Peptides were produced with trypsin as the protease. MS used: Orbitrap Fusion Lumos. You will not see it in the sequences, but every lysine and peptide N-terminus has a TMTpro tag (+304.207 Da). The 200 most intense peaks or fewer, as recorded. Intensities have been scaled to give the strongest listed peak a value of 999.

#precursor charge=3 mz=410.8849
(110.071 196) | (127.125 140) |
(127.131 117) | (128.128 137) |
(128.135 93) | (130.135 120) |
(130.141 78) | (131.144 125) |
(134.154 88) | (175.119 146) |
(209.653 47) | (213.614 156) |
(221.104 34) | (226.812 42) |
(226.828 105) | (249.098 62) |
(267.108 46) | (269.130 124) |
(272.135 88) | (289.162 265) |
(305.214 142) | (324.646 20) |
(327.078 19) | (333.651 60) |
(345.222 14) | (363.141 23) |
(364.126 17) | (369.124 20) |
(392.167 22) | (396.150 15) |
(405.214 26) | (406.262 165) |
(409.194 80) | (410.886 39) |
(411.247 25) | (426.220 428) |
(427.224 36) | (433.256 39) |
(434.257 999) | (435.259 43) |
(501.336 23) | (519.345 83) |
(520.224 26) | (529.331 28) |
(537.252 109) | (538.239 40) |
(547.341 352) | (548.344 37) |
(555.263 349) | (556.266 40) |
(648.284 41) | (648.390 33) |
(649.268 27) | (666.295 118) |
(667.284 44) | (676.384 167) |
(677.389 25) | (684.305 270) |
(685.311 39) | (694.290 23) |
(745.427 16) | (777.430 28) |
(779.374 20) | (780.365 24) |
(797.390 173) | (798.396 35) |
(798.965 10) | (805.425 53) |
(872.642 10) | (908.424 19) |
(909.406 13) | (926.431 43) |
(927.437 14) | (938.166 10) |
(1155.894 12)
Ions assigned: 175.119 is y1 +R | 289.162 is y2 +N | 426.220 is y3 +H | 213.614 is y3 2+ | 555.263 is y4 +E | 684.305 is y5 +E | 797.390 is y6 +L | 434.257 is b1 +E | 547.341 is b2 +L | 676.384 is b3 +E | 805.425 is b4 +E | 272.135 is y2-NH3 | 409.194 is y3-NH3 | 537.252 is y4-H2O | 538.239 is y4-NH3 | 269.130 is y4-H2O 2+ | 666.295 is y5-H2O | 667.284 is y5-NH3 | 333.651 is y5-H2O 2+ | 779.374 is y6-H2O | 780.365 is y6-NH3 | 529.331 is b2-H2O | 406.262 is a1 | 519.345 is a2 | 648.390 is a3 | 777.430 is a4 | 410.886 is precursor 3+ | 249.098 is EH-H2O internal | 267.108 is EH internal | 396.150 is EEH internal | 110.071 is imm. H | 305.214 is cleaved tag | 127.125 is tag reporter | 127.131 is tag reporter | 128.128 is tag reporter | 128.135 is tag reporter | 130.135 is tag reporter | 130.141 is tag reporter | 131.144 is tag reporter | 134.154 is tag reporter | 427.224 is y3 isotope | 435.259 is b1 isotope | 548.344 is b2 isotope | 556.266 is y4 isotope | 677.389 is b3 isotope | 685.311 is y5 isotope | 798.396 is y6 isotope
Peptide candidates:
  ELEEHNR (prob. 0.99)
Mods: only the fixed ones | Molecular formula: C45[13C]7H84N14[15N]2O18 | Calculated monoisotopic mass: 1229.6325 Da | Mass error: +0.3 ppm | Backbone bonds with an ion: 6 of 6 | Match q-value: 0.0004 | Order not fixed by the main ion series: none